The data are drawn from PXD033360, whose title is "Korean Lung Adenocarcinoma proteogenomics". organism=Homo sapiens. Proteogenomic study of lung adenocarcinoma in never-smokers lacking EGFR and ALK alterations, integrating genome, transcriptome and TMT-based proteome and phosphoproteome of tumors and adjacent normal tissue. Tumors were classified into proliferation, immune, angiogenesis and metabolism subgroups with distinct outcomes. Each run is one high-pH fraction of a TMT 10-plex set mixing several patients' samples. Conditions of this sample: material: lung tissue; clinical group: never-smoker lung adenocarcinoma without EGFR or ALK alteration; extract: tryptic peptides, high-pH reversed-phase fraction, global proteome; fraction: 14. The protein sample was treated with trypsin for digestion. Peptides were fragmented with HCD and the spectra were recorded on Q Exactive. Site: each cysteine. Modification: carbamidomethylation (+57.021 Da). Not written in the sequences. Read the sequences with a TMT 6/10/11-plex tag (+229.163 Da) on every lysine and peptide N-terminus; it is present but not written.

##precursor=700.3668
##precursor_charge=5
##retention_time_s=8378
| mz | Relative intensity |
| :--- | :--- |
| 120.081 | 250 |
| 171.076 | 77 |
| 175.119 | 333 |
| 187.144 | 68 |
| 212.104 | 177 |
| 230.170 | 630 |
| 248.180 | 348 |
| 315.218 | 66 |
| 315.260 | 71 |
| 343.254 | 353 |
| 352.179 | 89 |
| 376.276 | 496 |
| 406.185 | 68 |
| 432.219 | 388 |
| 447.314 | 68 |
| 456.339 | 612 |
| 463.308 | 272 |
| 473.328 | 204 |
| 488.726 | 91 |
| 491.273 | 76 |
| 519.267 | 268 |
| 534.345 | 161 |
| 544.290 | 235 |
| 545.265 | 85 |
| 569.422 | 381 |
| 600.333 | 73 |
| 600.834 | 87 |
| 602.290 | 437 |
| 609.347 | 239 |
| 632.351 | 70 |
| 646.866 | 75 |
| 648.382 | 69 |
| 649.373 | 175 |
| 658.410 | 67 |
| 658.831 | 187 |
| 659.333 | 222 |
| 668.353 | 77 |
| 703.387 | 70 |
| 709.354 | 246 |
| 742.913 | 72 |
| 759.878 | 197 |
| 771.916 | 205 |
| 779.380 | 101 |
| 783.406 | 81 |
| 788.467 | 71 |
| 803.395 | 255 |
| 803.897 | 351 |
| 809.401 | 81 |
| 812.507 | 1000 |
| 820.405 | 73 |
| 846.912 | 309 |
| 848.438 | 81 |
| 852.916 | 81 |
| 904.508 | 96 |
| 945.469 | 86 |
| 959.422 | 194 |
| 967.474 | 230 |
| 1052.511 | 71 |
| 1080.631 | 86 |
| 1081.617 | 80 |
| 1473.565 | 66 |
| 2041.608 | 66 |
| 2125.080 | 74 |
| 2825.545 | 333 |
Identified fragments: 812.507: b5; 230.170: intact tag; 456.339: b2; 602.290: y11^2; 432.219: y4; 569.422: b3; 343.254: b1; 803.897: y15^2+i; 175.119: y1; 846.912: y16^2; 519.267: int PGNHL; 803.395: y15^2; 709.354: y13^2; 609.347: b9^2; 659.333: y12^2+i; 759.878: y14^2; 959.422: y9-NH3; 658.831: y12^2; 488.726: y9^2; 352.179: y6^2; 600.834: b9-NH3^2; 1080.631: b8; 545.265: y10^2; 315.260: a1; 1052.511: y29^3; 632.351: int PGNHLI; 406.185: int PGNH
Putative peptide: LLLQDPGNHLINM[+15.9949]TSSTTLNLSADRDAGER
Confidence: 90%
Formula: C143[13C]4H246N43[15N]O52S
Monoisotopic mass: 3496.7783 Da
From protein: Ubiquitin conjugation factor E4 A (UBE4A, Q14139)
Position in protein: 142-171
Organism: Homo sapiens
Measured neutral mass: 3496.798 Da
Order not shown by the fragments: Q4-D5, P6-N8, L10-T14, S22-D24, R25-D26, A27-E29